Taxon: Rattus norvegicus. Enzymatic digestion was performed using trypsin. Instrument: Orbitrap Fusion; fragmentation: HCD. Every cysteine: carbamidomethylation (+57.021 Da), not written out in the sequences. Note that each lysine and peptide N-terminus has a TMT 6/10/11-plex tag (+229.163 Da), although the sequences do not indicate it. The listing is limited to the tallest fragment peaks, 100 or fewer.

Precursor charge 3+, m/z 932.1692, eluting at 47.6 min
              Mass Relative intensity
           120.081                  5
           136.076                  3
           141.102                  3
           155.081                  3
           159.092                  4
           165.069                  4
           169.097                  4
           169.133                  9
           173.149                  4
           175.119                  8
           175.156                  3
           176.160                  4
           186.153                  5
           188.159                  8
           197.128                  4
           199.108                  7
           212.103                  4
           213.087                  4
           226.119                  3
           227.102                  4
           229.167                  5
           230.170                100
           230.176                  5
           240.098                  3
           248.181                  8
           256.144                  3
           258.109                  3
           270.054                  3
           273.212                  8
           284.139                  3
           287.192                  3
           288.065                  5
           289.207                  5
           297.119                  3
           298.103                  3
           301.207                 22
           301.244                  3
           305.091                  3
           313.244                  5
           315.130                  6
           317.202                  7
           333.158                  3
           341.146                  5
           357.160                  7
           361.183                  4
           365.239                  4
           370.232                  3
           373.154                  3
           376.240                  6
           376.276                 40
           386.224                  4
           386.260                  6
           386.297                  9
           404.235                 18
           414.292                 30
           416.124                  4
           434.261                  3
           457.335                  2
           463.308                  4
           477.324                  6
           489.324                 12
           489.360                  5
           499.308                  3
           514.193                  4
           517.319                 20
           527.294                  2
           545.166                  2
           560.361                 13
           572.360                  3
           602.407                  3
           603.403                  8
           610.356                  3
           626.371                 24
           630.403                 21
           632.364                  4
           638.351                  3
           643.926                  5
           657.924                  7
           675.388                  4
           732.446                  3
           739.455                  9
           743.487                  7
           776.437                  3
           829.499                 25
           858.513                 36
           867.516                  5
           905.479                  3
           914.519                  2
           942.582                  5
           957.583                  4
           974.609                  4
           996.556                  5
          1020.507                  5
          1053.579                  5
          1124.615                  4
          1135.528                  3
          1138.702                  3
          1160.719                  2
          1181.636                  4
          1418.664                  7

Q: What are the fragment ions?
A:
376.28: y1 +K
489.36: y2 +L
603.40: y3 +N
732.45: y4 +E
829.50: y5 +P
942.58: y6 +L
1138.70: y8 +PV
301.21: b1 +A
414.29: b2 +I
626.37: b4 +PD
739.46: b5 +L
867.52: b6 +Q
996.56: b7 +E
1053.58: b8 +G
1124.62: b9 +A
1181.64: b10 +G
273.21: a1
386.30: a2
226.12: AGP internal
240.10: EGA-H2O internal
258.11: EGA internal
297.12: QEG-H2O internal
315.13: QEG internal
341.15: PEN internal
357.16: CPV internal
373.15: GPAM(ox) internal
230.17: intact tag

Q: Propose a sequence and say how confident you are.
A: AIPDLQEGAGPAM(ox)CPVLPENLK
Certainty: 99%